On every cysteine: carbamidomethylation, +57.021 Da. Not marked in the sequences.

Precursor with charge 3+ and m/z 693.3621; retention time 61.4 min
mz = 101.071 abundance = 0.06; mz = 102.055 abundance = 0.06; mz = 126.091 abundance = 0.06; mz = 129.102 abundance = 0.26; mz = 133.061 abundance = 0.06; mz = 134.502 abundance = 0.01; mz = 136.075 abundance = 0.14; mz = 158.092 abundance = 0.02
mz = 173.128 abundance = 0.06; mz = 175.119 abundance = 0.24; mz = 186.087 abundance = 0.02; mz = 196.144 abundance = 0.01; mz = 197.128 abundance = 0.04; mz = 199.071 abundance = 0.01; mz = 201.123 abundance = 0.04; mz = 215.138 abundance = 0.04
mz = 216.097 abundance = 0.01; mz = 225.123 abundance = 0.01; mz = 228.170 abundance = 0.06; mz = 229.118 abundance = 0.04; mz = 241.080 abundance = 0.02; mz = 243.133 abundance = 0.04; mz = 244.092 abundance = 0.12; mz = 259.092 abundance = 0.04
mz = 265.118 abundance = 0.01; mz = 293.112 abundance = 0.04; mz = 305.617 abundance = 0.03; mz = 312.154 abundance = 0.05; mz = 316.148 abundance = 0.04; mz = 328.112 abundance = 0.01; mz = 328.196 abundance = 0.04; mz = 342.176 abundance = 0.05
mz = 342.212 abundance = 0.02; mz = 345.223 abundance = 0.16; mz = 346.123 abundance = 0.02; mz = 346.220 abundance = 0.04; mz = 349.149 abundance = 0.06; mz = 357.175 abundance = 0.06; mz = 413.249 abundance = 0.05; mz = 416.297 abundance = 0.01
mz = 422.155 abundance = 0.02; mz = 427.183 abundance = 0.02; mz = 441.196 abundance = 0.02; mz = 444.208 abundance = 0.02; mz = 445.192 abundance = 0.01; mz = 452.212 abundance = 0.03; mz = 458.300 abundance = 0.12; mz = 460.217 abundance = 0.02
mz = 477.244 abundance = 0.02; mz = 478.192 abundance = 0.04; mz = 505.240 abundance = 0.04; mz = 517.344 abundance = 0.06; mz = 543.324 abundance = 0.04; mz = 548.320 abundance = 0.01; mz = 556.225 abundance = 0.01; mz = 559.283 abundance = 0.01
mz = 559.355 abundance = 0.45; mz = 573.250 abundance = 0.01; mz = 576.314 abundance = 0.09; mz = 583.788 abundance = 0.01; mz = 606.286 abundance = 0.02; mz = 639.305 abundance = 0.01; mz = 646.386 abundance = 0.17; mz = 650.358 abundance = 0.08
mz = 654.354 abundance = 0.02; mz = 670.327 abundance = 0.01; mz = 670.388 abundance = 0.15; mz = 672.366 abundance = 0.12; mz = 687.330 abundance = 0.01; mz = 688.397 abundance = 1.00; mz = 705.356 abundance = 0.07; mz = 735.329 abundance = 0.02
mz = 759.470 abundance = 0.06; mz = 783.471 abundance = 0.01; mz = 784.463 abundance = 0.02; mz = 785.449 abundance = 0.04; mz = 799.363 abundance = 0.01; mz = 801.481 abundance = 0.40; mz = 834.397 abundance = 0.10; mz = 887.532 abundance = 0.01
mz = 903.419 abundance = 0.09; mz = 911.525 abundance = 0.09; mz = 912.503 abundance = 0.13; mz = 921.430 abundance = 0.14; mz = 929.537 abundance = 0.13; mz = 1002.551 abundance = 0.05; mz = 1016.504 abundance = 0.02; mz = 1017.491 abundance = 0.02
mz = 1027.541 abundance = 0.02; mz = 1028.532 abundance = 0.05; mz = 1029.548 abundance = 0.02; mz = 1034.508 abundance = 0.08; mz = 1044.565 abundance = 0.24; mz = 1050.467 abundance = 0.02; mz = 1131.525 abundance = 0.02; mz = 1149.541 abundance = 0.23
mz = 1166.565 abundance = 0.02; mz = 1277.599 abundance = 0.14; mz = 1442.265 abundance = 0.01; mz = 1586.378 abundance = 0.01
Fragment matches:
* 175.119 = y1
* 345.223 = y2
* 559.355 = y4
* 688.397 = y5
* 801.481 = y6
* 929.537 = y7
* 1044.565 = y8
* 228.170 = b2
* 342.212 = b3
* 413.249 = b4
* 576.314 = b5
* 705.356 = b6
* 834.397 = b7
* 921.430 = b8
* 1034.508 = b9
* 1149.541 = b10
* 1277.599 = b11
* 639.305 = b11++
* 158.092 = y1-NH3
* 328.196 = y2-NH3
* 670.388 = y5-H2O
* 783.471 = y6-H2O
* 911.525 = y7-H2O
* 1027.541 = y8-NH3
* 559.283 = b5-NH3
* 903.419 = b8-H2O
* 452.212 = b8-H2O++
* 1016.504 = b9-H2O
* 1017.491 = b9-NH3
* 1131.525 = b10-H2O
* 687.330 = b12-NH3++
* 548.320 = a5
* 173.128 = SL-CO internal
* 186.087 = NA internal
* 197.128 = TL-H2O internal
* 201.123 = SL internal
* 215.138 = TL internal
* 216.097 = DQ-CO internal
* 225.123 = LE-H2O internal
* 229.118 = LD internal
* 241.080 = EE-H2O internal
* 243.133 = LE internal
* 244.092 = DQ internal
* 259.092 = EE internal
* 265.118 = YE-CO internal
* 293.112 = YE internal
* 316.148 = SLD internal
* 328.112 = EES-H2O internal
* 346.123 = EES internal
* 349.149 = NAY internal
* 357.175 = LDQ internal
* 422.155 = YEE internal
* 444.208 = SLDQ internal
* 445.192 = ESLD internal
* 477.244 = KNAY internal
* 478.192 = NAYE internal
* 101.071 = immonium Q
* 102.055 = immonium E
* 126.091 = immonium K(ac)-NH3
* 136.075 = immonium Y
Top hit: VKNAYEESLDQLETLK[Acetyl]R (high, 90%); or KVNAYEESLDQLETLK[Acetyl]R (very low, 5%)
These differ by one swap of neighbours.
Modifications: acetylation on K16
Molecular formula: C90H148N24O32
Theoretical neutral mass: 2077.0691 Da
Precursor mass error: -2.2 ppm
Bond coverage: 14 of 16
Protein match: Myosin-4 (Myh4, Q5SX39)
Residues: 1488-1504
Taxon: Mus musculus
Observed mass: 2077.064 Da
Order not shown by the fragments: V1-K2, T14-L15

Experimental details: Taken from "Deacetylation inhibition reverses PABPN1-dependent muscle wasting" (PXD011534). The sample derives from Mus musculus. The sample: genotype: PABPN1 knockdown (shRNA); extract: acetyl-lysine peptide enrichment. Protein digestion was performed with trypsin. Mass spectrometer used: Q Exactive.